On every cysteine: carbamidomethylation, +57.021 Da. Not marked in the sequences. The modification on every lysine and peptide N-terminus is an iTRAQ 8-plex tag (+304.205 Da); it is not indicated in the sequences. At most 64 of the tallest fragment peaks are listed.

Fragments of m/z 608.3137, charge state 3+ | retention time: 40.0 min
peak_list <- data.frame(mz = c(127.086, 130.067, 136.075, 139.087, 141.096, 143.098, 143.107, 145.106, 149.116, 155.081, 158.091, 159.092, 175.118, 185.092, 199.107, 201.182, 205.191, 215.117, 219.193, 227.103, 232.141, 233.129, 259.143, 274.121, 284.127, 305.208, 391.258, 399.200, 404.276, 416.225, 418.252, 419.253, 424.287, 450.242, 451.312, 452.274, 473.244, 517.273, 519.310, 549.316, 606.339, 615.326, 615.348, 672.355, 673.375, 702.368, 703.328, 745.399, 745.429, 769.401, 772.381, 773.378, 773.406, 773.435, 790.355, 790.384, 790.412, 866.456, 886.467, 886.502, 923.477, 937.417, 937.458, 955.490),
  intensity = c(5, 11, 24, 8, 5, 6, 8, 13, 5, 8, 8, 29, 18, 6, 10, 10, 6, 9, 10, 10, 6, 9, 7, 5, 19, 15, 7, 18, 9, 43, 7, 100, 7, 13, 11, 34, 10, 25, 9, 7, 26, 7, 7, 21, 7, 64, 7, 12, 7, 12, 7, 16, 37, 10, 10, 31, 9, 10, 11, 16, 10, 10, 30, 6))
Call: NPEGALFSWTPSGR
Assignment confidence: 0.99
Other candidates: none
Calculated mass: 1821.9317 Da
Intensity explained: 52%
Backbone bonds with an ion: 9 of 13
Observed mass: 1821.919 Da
Order not shown by the fragments: P2-G4, S8-W9, P11-S12
Peaks accounted for: {"y(1)-NH3": 158.09, "W immonium": 159.09, "y(1)": 175.12, "internal PS": 185.09, "internal TP": 199.11, "y(2)-NH3": 215.12, "internal PE": 227.10, "y(2)": 232.14, "y(5)++": 259.14, "internal PEG": 284.13, "a(1)": 391.26, "y(4)-NH3": 399.20, "y(4)": 416.23, "b(1)": 419.25, "y(5)": 517.27, "b(4)": 702.37, "y(7)-H2O": 772.38, "b(5)": 773.41, "y(7)": 790.38, "b(6)": 886.50, "y(8)": 937.46}

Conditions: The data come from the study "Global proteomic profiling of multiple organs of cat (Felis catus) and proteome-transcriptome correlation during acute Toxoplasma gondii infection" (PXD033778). Taxon: Felis catus. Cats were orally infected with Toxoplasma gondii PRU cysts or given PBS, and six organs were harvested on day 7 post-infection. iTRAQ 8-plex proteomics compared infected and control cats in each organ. The protease used was trypsin. Instrument: TripleTOF 5600.